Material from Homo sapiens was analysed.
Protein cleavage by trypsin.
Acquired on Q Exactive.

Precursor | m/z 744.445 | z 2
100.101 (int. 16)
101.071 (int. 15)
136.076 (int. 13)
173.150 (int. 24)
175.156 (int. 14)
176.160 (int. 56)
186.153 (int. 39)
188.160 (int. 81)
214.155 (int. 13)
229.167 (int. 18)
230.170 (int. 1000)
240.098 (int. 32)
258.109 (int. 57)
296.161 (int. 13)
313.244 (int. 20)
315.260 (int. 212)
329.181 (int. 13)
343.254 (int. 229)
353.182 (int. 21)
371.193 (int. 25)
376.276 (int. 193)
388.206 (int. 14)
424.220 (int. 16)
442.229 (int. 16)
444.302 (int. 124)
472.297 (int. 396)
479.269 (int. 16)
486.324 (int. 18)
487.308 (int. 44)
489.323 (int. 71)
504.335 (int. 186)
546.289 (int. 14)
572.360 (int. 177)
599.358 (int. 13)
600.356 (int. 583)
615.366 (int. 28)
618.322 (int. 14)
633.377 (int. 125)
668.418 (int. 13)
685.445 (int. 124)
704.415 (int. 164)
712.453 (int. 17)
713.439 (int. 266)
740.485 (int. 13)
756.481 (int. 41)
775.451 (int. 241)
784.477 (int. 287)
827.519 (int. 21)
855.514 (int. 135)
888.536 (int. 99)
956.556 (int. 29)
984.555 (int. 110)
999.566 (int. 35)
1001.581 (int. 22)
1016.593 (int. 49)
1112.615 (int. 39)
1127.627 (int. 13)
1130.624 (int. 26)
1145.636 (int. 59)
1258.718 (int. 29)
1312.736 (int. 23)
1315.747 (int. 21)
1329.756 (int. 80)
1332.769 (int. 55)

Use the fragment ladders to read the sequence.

The 2+ precursor ion, m/z 744.445, has neutral mass 1486.875 Da.

We read the y series from the C-terminus, starting from water plus a proton (19.018):
y1 376.276: +357.258 = K(+229.16)
y2 504.335: +128.059 = Q
y3 633.377: +129.042 = E
y4 704.415: +71.038 = A
y5 775.451: +71.036 = A
y6 888.536: +113.085 = L/I
y7 1016.593: +128.057 = Q
y8 1145.636: +129.043 = E
From the end of the y ladder to the whole peptide (MH+): 342.25 = L/I with the terminal +229.16

Here is the b series, read from the N-terminus and starting from a proton (1.007):
b1 343.254: +342.247 = L/I with the terminal +229.16
b2 472.297: +129.043 = E
b3 600.356: +128.059 = Q
b4 713.439: +113.083 = L/I
b5 784.477: +71.038 = A
b6 855.514: +71.037 = A
b7 984.555: +129.041 = E
b8 1112.615: +128.060 = Q
Going from the last b ion to the whole peptide (MH+ minus water): 357.26 = K(+229.16)

The spectrum is assigned to [TMT6plex]-LEQIAAEQK[TMT6plex], calculated mass 1486.876 Da. Note that the steps do not separate L from I.

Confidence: 0.99
Ions assigned:
m/z 101.071: Q immonium
m/z 230.170: tag ion
m/z 240.098: int(EQ-H2O)
m/z 258.109: int(EQ)
m/z 315.260: a1
m/z 343.254: b1
m/z 353.182: int(EQI-H2O)
m/z 371.193: int(EQI)
m/z 376.276: y1
m/z 442.229: int(EQIA)
m/z 444.302: a2
m/z 472.297: b2
m/z 486.324: y2-H2O
m/z 487.308: y2-NH3
m/z 504.335: y2
m/z 572.360: a3
m/z 600.356: b3
m/z 615.366: y3-H2O
m/z 633.377: y3
m/z 685.445: a4
m/z 704.415: y4
m/z 713.439: b4
m/z 756.481: a5
m/z 775.451: y5
m/z 784.477: b5
m/z 827.519: a6
m/z 855.514: b6
m/z 888.536: y6
m/z 956.556: a7
m/z 984.555: b7
m/z 999.566: y7-NH3
m/z 1016.593: y7
m/z 1112.615: b8
m/z 1127.627: y8-H2O
m/z 1145.636: y8